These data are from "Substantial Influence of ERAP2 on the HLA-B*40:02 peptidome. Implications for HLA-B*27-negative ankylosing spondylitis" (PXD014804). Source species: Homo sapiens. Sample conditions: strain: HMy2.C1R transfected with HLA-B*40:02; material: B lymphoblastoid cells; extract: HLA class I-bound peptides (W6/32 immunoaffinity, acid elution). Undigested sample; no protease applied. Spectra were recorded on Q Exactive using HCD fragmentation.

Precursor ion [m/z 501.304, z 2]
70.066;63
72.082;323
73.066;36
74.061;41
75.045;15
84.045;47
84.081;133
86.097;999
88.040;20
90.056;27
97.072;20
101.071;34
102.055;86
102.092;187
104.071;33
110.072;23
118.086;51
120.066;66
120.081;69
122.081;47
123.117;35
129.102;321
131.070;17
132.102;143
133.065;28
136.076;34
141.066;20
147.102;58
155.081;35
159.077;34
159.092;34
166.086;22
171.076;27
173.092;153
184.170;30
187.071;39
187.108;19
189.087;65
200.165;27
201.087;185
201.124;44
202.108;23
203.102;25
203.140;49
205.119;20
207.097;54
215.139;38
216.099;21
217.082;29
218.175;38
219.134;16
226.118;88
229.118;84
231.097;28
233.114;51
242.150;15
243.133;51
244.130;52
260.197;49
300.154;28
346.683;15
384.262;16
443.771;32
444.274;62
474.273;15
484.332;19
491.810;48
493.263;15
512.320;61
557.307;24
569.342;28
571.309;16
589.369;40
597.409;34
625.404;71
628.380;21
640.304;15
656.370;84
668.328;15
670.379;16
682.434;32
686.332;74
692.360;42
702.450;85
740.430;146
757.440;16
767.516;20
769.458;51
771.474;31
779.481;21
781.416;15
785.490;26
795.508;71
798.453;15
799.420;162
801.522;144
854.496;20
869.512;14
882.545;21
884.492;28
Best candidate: AEVIRILST
P(correct): 99%
Molecular formula: C44H80N12O14
Theoretical neutral mass: 1000.5917 Da
Share of listed intensity explained: 41%
Backbone bonds with an ion: 7 of 8
Source protein: Acetyl-CoA carboxylase 1 (ACACA, Q13085)
Stretches of unproven order: A1-E2
Fragment ions: 120.066 [y1]; 207.097 [y2]; 589.369 [y5]; 702.450 [y6]; 801.522 [y7]; 201.087 [b2]; 300.154 [b3]; 569.342 [b5]; 682.434 [b6]; 795.508 [b7]; 882.545 [b8]; 102.055 [y1-H2O]; 189.087 [y2-H2O]; 173.092 [a2]; 767.516 [a7]; 72.082 [V immonium]; 74.061 [T immonium]; 84.045 [E-H2O immonium]; 86.097 [L/I immonium]